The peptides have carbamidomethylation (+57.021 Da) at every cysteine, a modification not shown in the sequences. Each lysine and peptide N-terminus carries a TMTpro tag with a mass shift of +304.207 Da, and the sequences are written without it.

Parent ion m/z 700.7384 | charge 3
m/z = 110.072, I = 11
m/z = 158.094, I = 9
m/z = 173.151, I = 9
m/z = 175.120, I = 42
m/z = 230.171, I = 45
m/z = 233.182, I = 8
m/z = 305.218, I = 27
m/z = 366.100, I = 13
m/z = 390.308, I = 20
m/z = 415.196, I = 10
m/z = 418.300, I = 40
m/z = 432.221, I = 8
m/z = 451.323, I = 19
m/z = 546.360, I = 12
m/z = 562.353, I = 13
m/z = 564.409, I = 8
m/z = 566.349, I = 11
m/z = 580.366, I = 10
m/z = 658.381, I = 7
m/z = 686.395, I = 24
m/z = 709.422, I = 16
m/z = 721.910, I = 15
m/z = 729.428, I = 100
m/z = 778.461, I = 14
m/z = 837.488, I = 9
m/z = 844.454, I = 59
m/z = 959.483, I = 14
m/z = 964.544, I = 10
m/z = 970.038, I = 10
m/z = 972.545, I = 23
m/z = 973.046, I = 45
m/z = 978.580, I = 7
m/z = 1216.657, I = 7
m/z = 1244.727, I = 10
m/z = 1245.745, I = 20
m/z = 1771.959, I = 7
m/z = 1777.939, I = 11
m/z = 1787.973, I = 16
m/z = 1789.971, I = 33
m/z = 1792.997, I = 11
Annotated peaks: y1+ (175.12), y3+ (432.22), y6+ (729.43), y7+ (844.45), y8+ (959.48), b1+ (418.30), b2+ (546.36), b3+ (709.42), b6++ (686.40), b7++ (721.91), b8++ (778.46), y1-NH3+ (158.09), y3-NH3+ (415.20), a1+ (390.31), tag ion (305.22)
Best match: LQYKDDALIQER
Match confidence: very high
PTMs: only the fixed ones
Molecular formula: C81[13C]14H156N20[15N]4O28
Matched intensity: 52%
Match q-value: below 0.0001
From protein: XK-related protein 4 (Xkr4, Q5GH67)
Protein positions: 629-640
Species: Mus musculus
Measured neutral mass: 2099.193 Da
Residues the ladder does not order: Q10-E11

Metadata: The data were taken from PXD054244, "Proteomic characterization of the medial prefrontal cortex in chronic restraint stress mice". Species: Mus musculus. Sample details: material: medial prefrontal cortex. Protease: trypsin. For these measurements the instrument was Orbitrap Fusion Lumos.